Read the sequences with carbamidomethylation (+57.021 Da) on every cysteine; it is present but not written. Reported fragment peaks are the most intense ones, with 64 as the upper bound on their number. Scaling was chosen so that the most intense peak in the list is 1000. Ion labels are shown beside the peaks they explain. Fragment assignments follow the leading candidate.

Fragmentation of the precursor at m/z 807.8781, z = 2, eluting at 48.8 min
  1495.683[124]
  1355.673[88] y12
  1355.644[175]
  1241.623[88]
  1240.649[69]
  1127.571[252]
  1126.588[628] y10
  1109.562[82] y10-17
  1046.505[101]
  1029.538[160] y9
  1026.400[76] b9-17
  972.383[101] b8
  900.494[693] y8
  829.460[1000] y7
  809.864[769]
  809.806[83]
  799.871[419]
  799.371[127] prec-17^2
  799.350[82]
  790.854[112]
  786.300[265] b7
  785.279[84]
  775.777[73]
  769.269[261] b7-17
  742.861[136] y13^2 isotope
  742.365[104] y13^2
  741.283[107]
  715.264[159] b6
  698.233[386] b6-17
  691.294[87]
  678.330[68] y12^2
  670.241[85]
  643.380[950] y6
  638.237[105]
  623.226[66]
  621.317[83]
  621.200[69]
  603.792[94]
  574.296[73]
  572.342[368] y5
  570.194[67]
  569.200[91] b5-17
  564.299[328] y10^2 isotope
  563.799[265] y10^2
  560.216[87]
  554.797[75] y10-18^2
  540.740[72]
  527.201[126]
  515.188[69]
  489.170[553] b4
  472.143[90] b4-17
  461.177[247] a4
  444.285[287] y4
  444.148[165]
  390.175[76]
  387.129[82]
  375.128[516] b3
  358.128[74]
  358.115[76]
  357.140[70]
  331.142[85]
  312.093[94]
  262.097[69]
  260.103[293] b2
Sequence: MQDNPEAWAQGIVR
P(correct): 0.99
Alternative assignments: n/a
Theoretical neutral mass: 1613.7620 Da | Mass error: -12.6 ppm | Bond coverage: 10 of 13

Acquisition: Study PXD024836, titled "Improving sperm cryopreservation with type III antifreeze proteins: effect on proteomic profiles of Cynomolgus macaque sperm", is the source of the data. Conditions of this sample: organism: Macaca fascicularis; material: sperm. The peptides come from proteins digested with trypsin. Data acquired on timsTOF Pro.